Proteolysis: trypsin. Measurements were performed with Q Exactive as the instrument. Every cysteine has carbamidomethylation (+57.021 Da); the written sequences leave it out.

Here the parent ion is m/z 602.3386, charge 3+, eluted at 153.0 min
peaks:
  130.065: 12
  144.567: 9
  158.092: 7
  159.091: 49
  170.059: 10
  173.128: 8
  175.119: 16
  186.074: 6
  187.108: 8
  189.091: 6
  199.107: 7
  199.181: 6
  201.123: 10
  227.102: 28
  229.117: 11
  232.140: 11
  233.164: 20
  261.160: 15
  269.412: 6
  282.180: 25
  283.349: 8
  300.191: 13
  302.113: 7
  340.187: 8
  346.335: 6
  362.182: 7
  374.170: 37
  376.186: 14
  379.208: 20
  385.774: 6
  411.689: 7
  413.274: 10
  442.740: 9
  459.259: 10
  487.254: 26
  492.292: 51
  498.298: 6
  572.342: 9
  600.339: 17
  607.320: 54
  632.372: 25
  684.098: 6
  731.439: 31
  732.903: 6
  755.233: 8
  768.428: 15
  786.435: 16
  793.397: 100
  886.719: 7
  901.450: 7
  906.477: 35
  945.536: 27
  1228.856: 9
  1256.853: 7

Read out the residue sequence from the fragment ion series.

A precursor at m/z 602.3386 with charge 3+ means a neutral mass of 1803.994 Da.

y ions in order from the C-terminus, measured from water plus a proton (19.018):
y1 175.119: +156.101 = R
y2 232.140: +57.021 = G
y3 379.208: +147.068 = F
y4 492.292: +113.084 = L/I
y5 607.320: +115.028 = D
y6 793.397: +186.077 = W
y7 906.477: +113.080 = L/I
MH+ - last y ion: 898.52 = a gap, left open

Reading the b ions from the N-terminus, with a proton (1.007) as the start:
b2 201.123: +200.116 = perhaps L/I + S, or T + V (order unknown)
b3 300.191: +99.068 = V
b4 413.274: +113.083 = L/I
b? 786.435: +373.161 = a gap, left open

Between the cleavages of b 786.435 and y 906.477, by the precursor mass: 113.10 = L/I

These singly charged ions give only part of the sequence: <200.116>VL<373.161>LLWDLFGR. L stands for leucine or isoleucine, which have the same mass.

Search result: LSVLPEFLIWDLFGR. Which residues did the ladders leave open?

The gap of 200.116 is LS, calculated 200.116.
The gap of 373.161 is PEF, calculated 373.164.
Peptide mass: 1803.992 Da (calculated).

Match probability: 99%
Annotated peaks: 158.092 y1-NH3, 159.091 Imm-W, 173.128 a2, 175.119 y1, 187.108 int SV, 199.107 int PE-CO, 201.123 b2, 227.102 int PE, 229.117 int DL, 232.140 y2, 233.164 int FL-CO, 261.160 int FL, 282.180 b3-H2O, 300.191 b3, 302.113 int WD, 340.187 int LPE, 362.182 y3-NH3, 374.170 int PEF, 376.186 int DLF, 379.208 y3, 413.274 b4, 487.254 int LPEF, 492.292 y4, 600.339 int PEFLI, 607.320 y5, 768.428 b7-H2O, 786.435 b7, 793.397 y6, 906.477 y7